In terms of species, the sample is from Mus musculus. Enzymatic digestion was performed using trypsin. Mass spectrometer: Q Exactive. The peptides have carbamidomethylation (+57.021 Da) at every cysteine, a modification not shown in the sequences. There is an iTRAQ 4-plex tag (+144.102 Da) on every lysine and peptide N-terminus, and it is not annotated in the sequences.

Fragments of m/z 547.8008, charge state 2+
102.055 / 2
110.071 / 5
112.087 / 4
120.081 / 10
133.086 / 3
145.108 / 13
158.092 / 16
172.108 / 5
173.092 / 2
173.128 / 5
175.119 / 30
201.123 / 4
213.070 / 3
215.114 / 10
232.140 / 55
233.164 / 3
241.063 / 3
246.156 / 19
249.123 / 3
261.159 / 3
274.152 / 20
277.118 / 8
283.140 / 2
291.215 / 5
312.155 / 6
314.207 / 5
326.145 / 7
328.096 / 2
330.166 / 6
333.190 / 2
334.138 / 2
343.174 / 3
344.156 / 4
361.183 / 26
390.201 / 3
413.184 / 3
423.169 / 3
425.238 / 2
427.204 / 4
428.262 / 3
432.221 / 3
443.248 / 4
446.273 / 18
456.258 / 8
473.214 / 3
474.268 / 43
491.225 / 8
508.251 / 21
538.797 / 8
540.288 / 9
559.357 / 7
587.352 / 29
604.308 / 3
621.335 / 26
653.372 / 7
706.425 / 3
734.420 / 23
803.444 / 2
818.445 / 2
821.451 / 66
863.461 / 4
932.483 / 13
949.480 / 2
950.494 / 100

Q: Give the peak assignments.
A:
mz,ion
175.119,y1
232.140,y2
508.251,y4
621.335,y5
821.451,y7
274.152,b1
361.183,b2
474.268,b3
587.352,b4
734.420,b5
863.461,b6
158.092,y1-NH3
215.114,y2-NH3
344.156,y3-NH3
491.225,y4-NH3
604.308,y5-NH3
803.444,y7-H2O
343.174,b2-H2O
456.258,b3-H2O
246.156,a1
333.190,a2
446.273,a3
559.357,a4
706.425,a5
538.797,precursor-H2O++
173.128,internal SL-CO
201.123,internal SL
233.164,internal LF-CO
249.123,internal FE-CO
261.159,internal LF
277.118,internal FE
314.207,internal SLL
334.138,internal FEG
390.201,internal LFE
102.055,imm(E)
112.087,imm(R-NH3)
120.081,imm(F)
145.108,whole tag

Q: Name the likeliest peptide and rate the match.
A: ESLLFEGR (0.99)